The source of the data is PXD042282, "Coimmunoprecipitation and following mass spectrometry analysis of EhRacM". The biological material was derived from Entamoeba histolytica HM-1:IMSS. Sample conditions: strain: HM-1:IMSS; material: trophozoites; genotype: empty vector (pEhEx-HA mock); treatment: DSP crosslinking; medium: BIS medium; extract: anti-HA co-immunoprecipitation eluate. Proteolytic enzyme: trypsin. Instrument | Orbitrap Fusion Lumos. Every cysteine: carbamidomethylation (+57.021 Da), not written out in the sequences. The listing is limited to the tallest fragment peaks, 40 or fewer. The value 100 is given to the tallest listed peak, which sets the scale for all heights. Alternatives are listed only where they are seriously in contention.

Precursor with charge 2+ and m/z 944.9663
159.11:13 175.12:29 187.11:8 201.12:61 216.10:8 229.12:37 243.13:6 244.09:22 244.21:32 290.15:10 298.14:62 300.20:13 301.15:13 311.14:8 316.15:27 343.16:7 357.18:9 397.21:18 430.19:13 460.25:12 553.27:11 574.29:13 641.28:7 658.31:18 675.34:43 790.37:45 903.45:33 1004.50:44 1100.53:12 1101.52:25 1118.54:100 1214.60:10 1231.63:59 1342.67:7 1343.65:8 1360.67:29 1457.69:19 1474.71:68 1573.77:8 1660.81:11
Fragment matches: 159.11 [int. SV-CO] | 175.12 [y1] | 187.11 [int. SV] | 201.12 [a2] | 216.10 [int. NT] | 229.12 [b2] | 243.13 [int. EL] | 244.09 [int. NE] | 290.15 [y2] | 298.14 [b3-H2O] | 301.15 [int. SVN] | 316.15 [b3] | 343.16 [int. VNE] | 357.18 [int. NEL] | 397.21 [b4-H2O] | 430.19 [int. SVNE] | 460.25 [y4] | 574.29 [y5] | 641.28 [b6-NH3] | 658.31 [b6] | 675.34 [y6] | 790.37 [y7] | 903.45 [y8] | 1004.50 [y9] | 1100.53 [y10-H2O] | 1101.52 [y10-NH3] | 1118.54 [y10] | 1231.63 [y11] | 1342.67 [y12-H2O] | 1343.65 [y12-NH3] | 1360.67 [y12] | 1457.69 [y13-NH3] | 1474.71 [y13] | 1573.77 [y14] | 1660.81 [y15]
Rank 1: DISVNELNTLDTNGLDR 99%
Modifications: none | Monoisotopic mass: 1887.9174 Da | Precursor mass error: +0.3 ppm | Backbone bonds with an ion: 14 of 16 | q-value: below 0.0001 | Organism: Entamoeba histolytica | Order taken from the database: D1-I2, G14-L15